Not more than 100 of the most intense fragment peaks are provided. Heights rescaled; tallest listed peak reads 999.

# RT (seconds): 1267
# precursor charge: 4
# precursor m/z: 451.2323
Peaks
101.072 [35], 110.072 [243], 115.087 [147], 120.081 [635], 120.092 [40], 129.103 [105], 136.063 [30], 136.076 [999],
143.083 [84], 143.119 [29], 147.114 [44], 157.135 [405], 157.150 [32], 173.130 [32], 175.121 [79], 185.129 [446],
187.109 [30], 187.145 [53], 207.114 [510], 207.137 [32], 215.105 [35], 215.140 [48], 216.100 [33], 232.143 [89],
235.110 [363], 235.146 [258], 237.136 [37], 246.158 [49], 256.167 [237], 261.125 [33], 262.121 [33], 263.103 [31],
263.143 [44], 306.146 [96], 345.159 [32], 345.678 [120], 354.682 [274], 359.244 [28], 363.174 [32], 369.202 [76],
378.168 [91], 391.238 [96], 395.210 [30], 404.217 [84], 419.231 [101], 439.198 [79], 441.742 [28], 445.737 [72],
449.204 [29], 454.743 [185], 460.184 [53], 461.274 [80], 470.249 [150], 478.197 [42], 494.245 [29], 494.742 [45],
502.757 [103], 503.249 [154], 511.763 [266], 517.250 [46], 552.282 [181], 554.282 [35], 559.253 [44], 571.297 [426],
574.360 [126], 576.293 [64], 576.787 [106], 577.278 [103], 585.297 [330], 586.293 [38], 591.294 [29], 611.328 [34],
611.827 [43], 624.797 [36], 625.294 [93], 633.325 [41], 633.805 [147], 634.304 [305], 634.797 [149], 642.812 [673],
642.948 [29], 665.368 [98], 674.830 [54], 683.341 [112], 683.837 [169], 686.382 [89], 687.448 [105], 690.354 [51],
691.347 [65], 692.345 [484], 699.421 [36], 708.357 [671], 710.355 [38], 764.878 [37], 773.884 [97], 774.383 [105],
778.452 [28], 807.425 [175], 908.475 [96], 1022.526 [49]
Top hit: IAAYVDFNTVHTTHGR
Posterior probability: 99%
Mass error: +5.2 ppm
Explained intensity: 81%
Backbone bonds with an ion: 14 of 15
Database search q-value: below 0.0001
Residues whose order the peaks leave open: I1-A2
Matched peaks:
  136.076 immonium Y
  642.812 y11++
  708.357 y6
  120.081 immonium F
  207.114 internal-AY-CO
  692.345 y12++
  185.129 b2
  571.297 y5
  157.135 a2
  235.110 internal-AY
  585.297 y10++
  634.304 y11-NH3++
  354.682 y6++
  511.763 y9++
  235.146 internal-YV-CO
  110.072 immonium H
  256.167 b3
  454.743 y8++
  807.425 y7
  683.837 y12-NH3++
  503.249 y9-NH3++
  470.249 y4
  115.087 internal-AA-CO
  633.805 y11-H2O++
  345.678 y6-H2O++
  683.341 y12-H2O++
  576.787 y10-NH3++
  774.383 y13++ 13C
  502.757 y9-H2O++
  419.231 b4
  773.884 y13++
  908.475 y8
  306.146 internal-AAY
  391.238 a4
  378.168 internal-YVD
  232.143 y2
  404.217 y7++
  143.083 internal-AA
  175.121 y1
  369.202 y3
  445.737 y8-H2O++
  576.293 y10-H2O++
  1022.526 y9
  263.143 internal-YV
  478.197 internal-DFNT
  633.325 b6
  764.878 y13-H2O++
  237.136 internal-VH
  215.105 internal-VD
  262.121 internal-FN
  216.100 internal-NT
  263.103 internal-DF
  187.109 internal-VD-CO
  395.210 y7-H2O++
  449.204 internal-AYVD
Another precursor seems to contribute: THEALILLDAKK (3+, m/z 451.27): y1 147.114, b4 439.198, y4 461.274, b5 552.282, y5 574.360, b6 665.368, y6 687.448, b7 778.452

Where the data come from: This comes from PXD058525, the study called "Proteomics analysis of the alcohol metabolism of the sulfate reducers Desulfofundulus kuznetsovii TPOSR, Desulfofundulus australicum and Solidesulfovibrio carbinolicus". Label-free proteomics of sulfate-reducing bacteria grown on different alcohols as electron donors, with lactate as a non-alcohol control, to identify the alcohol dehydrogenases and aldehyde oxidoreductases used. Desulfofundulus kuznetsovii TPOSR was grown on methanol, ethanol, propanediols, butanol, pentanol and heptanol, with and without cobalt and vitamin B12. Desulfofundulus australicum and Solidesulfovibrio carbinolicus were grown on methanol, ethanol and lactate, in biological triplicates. Cleaved with trypsin. Recorded with HCD fragmentation (instrument: Orbitrap Exploris 480).